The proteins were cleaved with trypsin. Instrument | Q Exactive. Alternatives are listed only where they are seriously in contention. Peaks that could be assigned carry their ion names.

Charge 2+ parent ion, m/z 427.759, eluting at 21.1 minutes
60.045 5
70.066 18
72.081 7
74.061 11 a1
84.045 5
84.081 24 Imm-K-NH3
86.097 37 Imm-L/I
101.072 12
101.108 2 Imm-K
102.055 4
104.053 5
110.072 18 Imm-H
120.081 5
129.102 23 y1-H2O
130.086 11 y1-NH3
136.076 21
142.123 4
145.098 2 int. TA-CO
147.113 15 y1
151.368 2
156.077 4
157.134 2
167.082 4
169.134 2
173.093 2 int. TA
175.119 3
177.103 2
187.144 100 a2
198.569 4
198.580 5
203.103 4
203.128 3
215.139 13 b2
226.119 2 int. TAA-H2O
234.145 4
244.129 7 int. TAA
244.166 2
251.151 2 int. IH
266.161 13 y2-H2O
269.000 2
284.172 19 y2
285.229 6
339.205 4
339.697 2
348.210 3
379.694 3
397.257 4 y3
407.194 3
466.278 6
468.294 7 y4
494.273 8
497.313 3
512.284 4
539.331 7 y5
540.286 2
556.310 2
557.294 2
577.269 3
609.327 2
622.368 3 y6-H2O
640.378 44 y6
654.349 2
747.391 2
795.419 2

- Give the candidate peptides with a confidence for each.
  TITAAIHK
Confidence: 99%

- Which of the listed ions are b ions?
  b2.

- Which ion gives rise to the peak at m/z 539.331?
  The ion observed at m/z 539.331 is y5. It represents the last 5 residues (AAIHK), charge 1+.